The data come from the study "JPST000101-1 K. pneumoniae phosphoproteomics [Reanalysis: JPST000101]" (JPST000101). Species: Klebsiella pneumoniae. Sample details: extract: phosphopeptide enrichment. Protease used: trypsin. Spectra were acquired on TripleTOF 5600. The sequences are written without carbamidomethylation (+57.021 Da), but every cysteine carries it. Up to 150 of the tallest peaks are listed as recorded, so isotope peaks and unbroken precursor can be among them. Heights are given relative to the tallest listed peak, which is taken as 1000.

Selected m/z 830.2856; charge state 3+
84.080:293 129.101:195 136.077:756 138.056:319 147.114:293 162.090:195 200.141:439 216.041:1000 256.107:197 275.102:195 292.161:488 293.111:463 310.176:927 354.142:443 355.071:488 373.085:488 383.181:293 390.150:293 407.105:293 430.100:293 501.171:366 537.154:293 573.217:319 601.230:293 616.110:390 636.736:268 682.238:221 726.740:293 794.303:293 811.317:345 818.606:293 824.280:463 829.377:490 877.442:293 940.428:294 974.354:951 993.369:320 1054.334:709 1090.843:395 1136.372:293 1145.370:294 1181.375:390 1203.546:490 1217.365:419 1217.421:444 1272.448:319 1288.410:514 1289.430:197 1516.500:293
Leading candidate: KASNKY(ph)GEY(ph)AY(ph)YEY(ph)EYK
Assignment confidence: 30%
Other possibilities: KAS(ph)NKY(ph)GEYAY(ph)YEY(ph)EYK 15%; KASNKY(ph)GEY(ph)AYY(ph)EY(ph)EYK 15%; KAS(ph)NKYGEY(ph)AY(ph)YEY(ph)EYK 5%; something else 35%
The site of the modification is ambiguous.
Measured neutral mass: 2487.835 Da
Fragment ions for the leading candidate:
- 216.04: Imm-Y(ph)
- 974.35: y6
- 310.18: y2
- 136.08: Imm-Y
- 1288.41: y8
- 824.28: prec-H2O(3+)
- 200.14: b2
- 1217.37: y7
- 1272.45: b10
- 1145.37: y15(2+)
- 84.08: Imm-K-NH3
- 147.11: y1
- 430.10: Y(ph)GE internal
- 601.23: b9(2+)
- 1136.37: y15-H2O(2+)
- 636.74: b10(2+)
- 682.24: y4
- 129.10: y1-H2O